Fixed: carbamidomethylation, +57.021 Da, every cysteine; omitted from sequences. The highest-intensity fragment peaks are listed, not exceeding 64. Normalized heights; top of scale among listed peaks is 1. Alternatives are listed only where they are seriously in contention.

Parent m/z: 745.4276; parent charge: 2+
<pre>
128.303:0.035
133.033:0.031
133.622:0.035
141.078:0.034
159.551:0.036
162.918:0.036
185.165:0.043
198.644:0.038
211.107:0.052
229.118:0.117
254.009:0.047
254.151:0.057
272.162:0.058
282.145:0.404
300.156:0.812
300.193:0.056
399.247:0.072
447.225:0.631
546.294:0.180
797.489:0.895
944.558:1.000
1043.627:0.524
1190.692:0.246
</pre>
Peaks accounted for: y7 = 797.49; y7²⁺ = 399.25; y8 = 944.56; y9 = 1043.63; y10 = 1190.69; b2 = 229.12; b3 = 300.16; b4 = 447.23; b5 = 546.29; b2-H2O = 211.11; b3-H2O = 282.15; a3 = 272.16
Ranking: {"[Formyl]-LSAFVFPGELLLR": "40%"}

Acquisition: Source organism: Homo sapiens. Sample conditions: strain: HEK-293T; material: cells; genotype: Flag empty vector; treatment: anti-Flag immunoprecipitation; time: 48 h after transfection; extract: Flag M2-agarose pull-down, SDS-PAGE. The protease used was trypsin. The measurements used Orbitrap Fusion Lumos as the mass spectrometer and HCD for fragmentation.